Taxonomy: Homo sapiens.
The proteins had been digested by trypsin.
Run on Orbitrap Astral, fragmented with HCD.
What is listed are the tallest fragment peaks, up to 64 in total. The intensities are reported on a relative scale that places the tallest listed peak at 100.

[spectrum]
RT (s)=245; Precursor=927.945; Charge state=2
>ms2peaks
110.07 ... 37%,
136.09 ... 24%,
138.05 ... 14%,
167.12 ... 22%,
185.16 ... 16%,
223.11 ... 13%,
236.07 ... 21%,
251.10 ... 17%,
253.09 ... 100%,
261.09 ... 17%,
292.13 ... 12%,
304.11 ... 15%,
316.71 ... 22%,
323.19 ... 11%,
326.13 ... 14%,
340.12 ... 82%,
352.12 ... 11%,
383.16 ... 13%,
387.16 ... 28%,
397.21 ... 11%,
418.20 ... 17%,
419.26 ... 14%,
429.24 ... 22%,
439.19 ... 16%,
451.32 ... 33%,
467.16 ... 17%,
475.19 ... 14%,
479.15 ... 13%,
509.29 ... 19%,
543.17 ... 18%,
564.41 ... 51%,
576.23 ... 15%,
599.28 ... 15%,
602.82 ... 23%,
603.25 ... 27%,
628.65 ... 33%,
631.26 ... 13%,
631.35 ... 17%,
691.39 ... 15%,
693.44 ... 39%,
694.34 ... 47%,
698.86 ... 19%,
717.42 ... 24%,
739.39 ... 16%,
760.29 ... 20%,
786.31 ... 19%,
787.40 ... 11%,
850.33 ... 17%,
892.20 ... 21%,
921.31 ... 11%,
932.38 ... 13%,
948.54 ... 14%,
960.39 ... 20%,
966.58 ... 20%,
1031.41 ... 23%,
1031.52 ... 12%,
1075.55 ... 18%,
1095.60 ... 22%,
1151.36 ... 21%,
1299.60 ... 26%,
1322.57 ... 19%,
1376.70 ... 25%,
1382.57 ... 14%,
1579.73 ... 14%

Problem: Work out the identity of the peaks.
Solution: 451.32 -> y1, 564.41 -> y2, 693.44 -> y3, 966.58 -> y6, 1095.60 -> y7, 253.09 -> b2, 340.12 -> b3, 631.26 -> b5, 760.29 -> b6, 1031.41 -> b9, 948.54 -> y6-H2O, 110.07 -> immonium H

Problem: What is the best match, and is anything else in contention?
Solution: DHSYQEEAAMELK(+304.21), 99%